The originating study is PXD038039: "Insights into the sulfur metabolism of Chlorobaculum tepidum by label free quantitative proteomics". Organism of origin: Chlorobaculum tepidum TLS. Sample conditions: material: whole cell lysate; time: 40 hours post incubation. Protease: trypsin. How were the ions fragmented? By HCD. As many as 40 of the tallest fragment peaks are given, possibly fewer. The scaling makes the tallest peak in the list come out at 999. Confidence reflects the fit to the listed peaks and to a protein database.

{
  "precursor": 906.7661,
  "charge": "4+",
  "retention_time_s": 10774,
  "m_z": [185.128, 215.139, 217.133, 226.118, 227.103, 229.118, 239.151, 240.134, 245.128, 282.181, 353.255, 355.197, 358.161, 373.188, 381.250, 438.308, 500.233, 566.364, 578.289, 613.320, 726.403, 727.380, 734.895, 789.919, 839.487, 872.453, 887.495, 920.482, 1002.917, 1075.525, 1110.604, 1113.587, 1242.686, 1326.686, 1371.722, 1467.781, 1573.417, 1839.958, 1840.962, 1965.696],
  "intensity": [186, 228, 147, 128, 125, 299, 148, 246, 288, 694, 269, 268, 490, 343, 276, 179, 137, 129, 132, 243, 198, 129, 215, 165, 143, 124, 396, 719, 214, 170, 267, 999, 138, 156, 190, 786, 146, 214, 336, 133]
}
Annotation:
  578.289 y5
  887.495 y8
  1113.587 y10
  1467.781 y13
  1839.958 y16
  920.482 y16^2+
  1110.604 y20^2+
  229.118 b2
  358.161 b3
  613.320 b6
  726.403 b7
  839.487 b8
  185.128 int LA
  217.133 int PF-CO
  226.118 int QP
  227.103 int PE
  245.128 int PF
  282.181 int PAL
  355.197 int PEK
  373.188 int PFQ
  381.250 int LVPA
  438.308 int KPLV
  727.380 int PFQPEK
  1840.962 y16 13C
Ranked matches: {"IDELAALLQKPLVPALVPFQPEKPEPVISNTTR": "probable"}
PTMs: none
Formula: C167H275N41O48
Theoretical neutral mass: 3623.0338 Da
Precursor error: +0.4 ppm
Explained intensity: 74%
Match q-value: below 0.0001
Measured neutral mass: 3623.035 Da
Stretches of unproven order: I1-D2, L4-A6, Q9-V13, P14-V17, P18-Q20, P21-K23, P24-E25, P26-I28, S29-R33